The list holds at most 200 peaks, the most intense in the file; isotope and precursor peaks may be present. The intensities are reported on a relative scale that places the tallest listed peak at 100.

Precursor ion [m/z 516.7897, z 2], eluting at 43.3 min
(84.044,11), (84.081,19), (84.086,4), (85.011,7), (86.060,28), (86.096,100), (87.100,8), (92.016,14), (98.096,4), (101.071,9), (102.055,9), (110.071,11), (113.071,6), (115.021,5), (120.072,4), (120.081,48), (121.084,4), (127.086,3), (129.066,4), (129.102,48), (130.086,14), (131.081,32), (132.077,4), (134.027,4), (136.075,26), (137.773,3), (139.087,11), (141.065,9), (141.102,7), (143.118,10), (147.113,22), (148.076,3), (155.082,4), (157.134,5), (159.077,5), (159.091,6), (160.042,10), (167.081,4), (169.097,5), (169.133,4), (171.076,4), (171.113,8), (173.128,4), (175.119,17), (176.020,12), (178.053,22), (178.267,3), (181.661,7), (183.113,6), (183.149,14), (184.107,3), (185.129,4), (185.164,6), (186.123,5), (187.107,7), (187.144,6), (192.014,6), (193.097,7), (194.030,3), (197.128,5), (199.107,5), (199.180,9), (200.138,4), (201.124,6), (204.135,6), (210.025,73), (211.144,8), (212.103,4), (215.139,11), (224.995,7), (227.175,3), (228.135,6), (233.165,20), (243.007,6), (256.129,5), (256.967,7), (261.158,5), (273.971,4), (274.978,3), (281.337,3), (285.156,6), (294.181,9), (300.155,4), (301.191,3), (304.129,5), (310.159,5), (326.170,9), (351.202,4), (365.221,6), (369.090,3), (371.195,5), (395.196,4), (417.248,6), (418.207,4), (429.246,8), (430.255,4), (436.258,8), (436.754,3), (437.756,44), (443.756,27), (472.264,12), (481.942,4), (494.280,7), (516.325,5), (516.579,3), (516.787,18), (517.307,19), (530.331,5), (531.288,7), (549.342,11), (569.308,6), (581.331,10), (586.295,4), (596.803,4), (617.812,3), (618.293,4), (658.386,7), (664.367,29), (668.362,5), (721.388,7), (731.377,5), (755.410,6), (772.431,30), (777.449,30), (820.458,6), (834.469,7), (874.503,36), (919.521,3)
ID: [+57.0215]-TPLDLAAFK
Confidence: 0.85
Modified residues: carbamidomethylation on the N-terminus | Formula: C48H77N11O14 | Matched intensity: 42% | Source protein: Serine/threonine-protein phosphatase 6 regulatory ankyrin repeat subunit A (Ankrd28, Q505D1) | Location: 585-593 | Taxon: Mus musculus
Peaks accounted for:
* 84.081 = imm. K-NH3
* 86.096 = imm. L/I
* 87.100 = imm. L/I isotope
* 120.081 = imm. F
* 121.084 = imm. F isotope
* 129.102 = y1-H2O
* 130.086 = y1-NH3
* 131.081 = a1
* 147.113 = y1
* 159.077 = b1
* 228.135 = a2
* 256.129 = b2
* 294.181 = y2
* 300.155 = internal-DLA
* 326.170 = internal-PLD
* 351.202 = b3-H2O
* 365.221 = y3
* 371.195 = internal-DLAA
* 429.246 = y8-NH3²⁺
* 436.258 = y4
* 437.756 = y8²⁺
* 516.787 = p²⁺
* 549.342 = y5
* 581.331 = internal-PLDLAA
* 664.367 = y6
* 668.362 = b6
* 721.388 = b7-H2O
* 777.449 = y7
* 874.503 = y8

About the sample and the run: Biological source: Mus musculus. Sample details: material: keratinocytes; genotype: Cre-inducible TurboID-MAP3K1 transgenic. The proteins were cleaved with trypsin. Fragmentation was carried out by HCD, with Orbitrap Eclipse as the instrument.